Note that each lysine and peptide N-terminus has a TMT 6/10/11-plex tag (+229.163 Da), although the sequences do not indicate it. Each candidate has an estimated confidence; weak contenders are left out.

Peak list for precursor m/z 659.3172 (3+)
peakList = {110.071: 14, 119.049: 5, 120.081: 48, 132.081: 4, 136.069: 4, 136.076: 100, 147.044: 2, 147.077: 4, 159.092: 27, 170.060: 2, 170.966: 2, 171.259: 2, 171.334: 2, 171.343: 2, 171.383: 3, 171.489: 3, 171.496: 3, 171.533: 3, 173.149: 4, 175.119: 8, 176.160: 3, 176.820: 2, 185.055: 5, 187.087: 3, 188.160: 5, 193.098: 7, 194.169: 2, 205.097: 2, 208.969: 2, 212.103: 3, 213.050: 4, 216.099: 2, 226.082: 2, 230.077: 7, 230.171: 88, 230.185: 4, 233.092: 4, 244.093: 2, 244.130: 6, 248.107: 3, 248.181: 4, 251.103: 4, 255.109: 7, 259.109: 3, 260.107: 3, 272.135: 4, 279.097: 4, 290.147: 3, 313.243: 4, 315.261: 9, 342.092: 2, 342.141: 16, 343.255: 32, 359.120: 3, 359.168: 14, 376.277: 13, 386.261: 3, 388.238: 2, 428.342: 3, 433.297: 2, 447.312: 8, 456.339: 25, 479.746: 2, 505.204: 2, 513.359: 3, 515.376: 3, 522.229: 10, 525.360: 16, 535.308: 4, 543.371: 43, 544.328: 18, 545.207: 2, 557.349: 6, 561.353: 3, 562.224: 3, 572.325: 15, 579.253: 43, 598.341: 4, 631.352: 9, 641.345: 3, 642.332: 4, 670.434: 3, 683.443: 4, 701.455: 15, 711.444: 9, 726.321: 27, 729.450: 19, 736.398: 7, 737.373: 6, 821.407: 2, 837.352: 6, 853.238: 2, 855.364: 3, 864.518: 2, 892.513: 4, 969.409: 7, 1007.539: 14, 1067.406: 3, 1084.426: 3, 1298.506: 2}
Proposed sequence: LISWYDNEFGYSN(-17.03)R
Assignment confidence: likely, 75%
Observed mass: 1974.930 Da
Assigned peaks:
| m/z | ion |
|---|---|
| 175.119 | y1 |
| 272.135 | y2 |
| 359.168 | y3 |
| 522.229 | y4 |
| 579.253 | y5 |
| 726.321 | y6 |
| 855.364 | y7 |
| 969.409 | y8 |
| 1084.426 | y9 |
| 343.255 | b1 |
| 456.339 | b2 |
| 543.371 | b3 |
| 729.450 | b4 |
| 892.513 | b5 |
| 1007.539 | b6 |
| 255.109 | y2-NH3 |
| 342.141 | y3-NH3 |
| 505.204 | y4-NH3 |
| 562.224 | y5-NH3 |
| 837.352 | y7-H2O |
| 1067.406 | y9-NH3 |
| 525.360 | b3-H2O |
| 711.444 | b4-H2O |
| 315.261 | a1 |
| 428.342 | a2 |
| 515.376 | a3 |
| 701.455 | a4 |
| 864.518 | a5 |
| 185.055 | internal SN(-17.03) |
| 205.097 | internal FG |
| 216.099 | internal NE-CO |
| 226.082 | internal NE-H2O |
| 230.077 | internal DN |
| 233.092 | internal YS-H2O |
| 244.093 | internal NE |
| 251.103 | internal YS |
| 279.097 | internal YD |
| 359.120 | internal DNE |
| 120.081 | F immonium |
| 136.076 | Y immonium |
| 159.092 | W immonium |
| 230.171 | cleaved tag |

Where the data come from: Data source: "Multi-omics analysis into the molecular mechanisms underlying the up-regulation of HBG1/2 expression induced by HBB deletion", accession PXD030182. Sample organism: Homo sapiens. FASP trypsin digestion, 6-plex TMT labelling, HPLC peptide fractionation, TiO2 phosphopeptide enrichment; nano-LC (EASY-nLC 1000) C18 gradient with formic acid/acetonitrile, Orbitrap Exploris 480, DDA top-15 HCD. Conditions of this sample: strain: HUDEP2; material: cells; mixed conditions: wild type and HBB knockout. The digestion used trypsin. Dissociation method: HCD.